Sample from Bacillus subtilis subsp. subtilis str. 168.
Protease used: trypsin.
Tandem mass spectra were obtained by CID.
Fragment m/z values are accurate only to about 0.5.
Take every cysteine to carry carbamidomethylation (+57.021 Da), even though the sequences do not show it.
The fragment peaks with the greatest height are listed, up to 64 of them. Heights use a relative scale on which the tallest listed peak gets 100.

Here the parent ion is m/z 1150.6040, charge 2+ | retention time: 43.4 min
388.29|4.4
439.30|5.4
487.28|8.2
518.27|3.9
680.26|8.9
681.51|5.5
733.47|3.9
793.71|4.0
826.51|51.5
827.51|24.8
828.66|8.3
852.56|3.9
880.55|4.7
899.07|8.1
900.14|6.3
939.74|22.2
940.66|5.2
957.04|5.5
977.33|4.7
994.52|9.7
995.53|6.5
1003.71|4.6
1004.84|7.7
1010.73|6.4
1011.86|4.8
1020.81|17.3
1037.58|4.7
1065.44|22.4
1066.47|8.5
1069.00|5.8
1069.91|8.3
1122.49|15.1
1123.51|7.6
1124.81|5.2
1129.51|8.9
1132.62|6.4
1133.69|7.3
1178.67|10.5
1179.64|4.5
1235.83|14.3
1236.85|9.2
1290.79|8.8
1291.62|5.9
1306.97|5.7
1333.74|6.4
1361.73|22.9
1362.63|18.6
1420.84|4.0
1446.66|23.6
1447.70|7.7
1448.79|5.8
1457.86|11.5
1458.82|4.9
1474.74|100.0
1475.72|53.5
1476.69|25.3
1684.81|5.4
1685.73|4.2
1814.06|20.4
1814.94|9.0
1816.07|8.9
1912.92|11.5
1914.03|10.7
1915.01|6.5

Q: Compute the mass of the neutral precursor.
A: 2299.193 Da, which is the difference m/z − 1.00728 multiplied by 2.

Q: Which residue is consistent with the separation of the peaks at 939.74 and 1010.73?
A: Subtraction gives 70.99, which matches the residue mass of alanine (A) (71.04).

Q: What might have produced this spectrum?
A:
* MERTTNFNAGPAALPLEVLQK - 0.99

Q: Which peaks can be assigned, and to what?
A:
| m/z | ion |
|---|---|
| 388.29 | y(3) |
| 487.28 | y(4) |
| 826.51 | y(7) |
| 939.74 | y(8) |
| 1010.73 | y(9) |
| 1178.67 | y(11) |
| 1235.83 | y(12) |
| 1306.97 | y(13) |
| 1420.84 | y(14) |
| 1020.81 | y(19)++ |
| 518.27 | b(4) |
| 733.47 | b(6) |
| 880.55 | b(7) |
| 994.52 | b(8) |
| 1065.44 | b(9) |
| 1122.49 | b(10) |
| 1290.79 | b(12) |
| 1361.73 | b(13) |
| 1474.74 | b(14) |
| 1684.81 | b(16) |
| 1814.06 | b(17) |
| 1912.92 | b(18) |
| 957.04 | b(18)++ |
| 977.33 | b(8)-NH3 |
| 1457.86 | b(14)-NH3 |
| 852.56 | a(7) |
| 1037.58 | a(9) |
| 1333.74 | a(13) |
| 827.51 | y(7) iso1 |
| 940.66 | y(8) iso1 |
| 995.53 | b(8) iso1 |
| 1011.86 | y(9) iso1 |
| 1066.47 | b(9) iso1 |
| 1123.51 | b(10) iso1 |
| 1179.64 | y(11) iso1 |
| 1236.85 | y(12) iso1 |
| 1291.62 | b(12) iso1 |
| 1362.63 | b(13) iso1 |
| 1458.82 | b(14)-NH3 iso1 |
| 1475.72 | b(14) iso1 |
| 1685.73 | b(16) iso1 |
| 1814.94 | b(17) iso1 |
| 1914.03 | b(18) iso1 |

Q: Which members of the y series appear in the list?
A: y3, y4, y7, y8, y9, y11, y12, y13, y14 and y19.

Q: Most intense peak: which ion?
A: The ion observed at m/z 1474.74 is b(14). It represents the first 14 residues (MERTTNFNAGPAAL), charge 1+.

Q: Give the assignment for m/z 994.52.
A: The ion observed at m/z 994.52 is b(8). It represents the first 8 residues (MERTTNFN), charge 1+.

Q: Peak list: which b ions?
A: b4, b6, b7, b8, b9, b10, b12, b13, b14, b16, b17 and b18.